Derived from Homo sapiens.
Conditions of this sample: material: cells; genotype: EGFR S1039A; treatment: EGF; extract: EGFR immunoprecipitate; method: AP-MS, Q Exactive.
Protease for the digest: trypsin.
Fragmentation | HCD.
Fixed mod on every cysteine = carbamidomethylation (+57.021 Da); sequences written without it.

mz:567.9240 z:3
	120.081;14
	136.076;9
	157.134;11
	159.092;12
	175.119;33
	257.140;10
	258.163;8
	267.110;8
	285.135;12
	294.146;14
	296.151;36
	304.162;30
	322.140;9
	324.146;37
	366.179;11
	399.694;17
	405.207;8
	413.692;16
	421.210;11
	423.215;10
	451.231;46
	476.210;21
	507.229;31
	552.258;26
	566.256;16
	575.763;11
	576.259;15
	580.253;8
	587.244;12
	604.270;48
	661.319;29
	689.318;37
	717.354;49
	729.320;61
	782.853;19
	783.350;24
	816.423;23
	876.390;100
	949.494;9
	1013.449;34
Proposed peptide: HWVEHHFYDFER
Assignment confidence: firm
Not ruled out: none
Modified residues: none; Calculated monoisotopic mass: 1700.7484 Da; Cleavages seen: 11 of 11; Precursor neutral mass: 1700.750 Da
Marked peaks: {"y1+": 175.119, "y2+": 304.162, "y3+": 451.231, "y4+": 566.256, "y5+": 729.320, "y6+": 876.390, "y7+": 1013.449, "y7++": 507.229, "y8++": 575.763, "y11++": 782.853, "b2+": 324.146, "b3+": 423.215, "b4+": 552.258, "b5+": 689.318, "b6++": 413.692, "b3-H2O+": 405.207, "a2+": 296.151, "a5+": 661.319, "internal HF-CO": 257.140, "internal EH": 267.110, "internal HF": 285.135, "internal VEH": 366.179, "imm. F": 120.081, "imm. Y": 136.076, "imm. W": 159.092, "y11++ 13C": 783.350}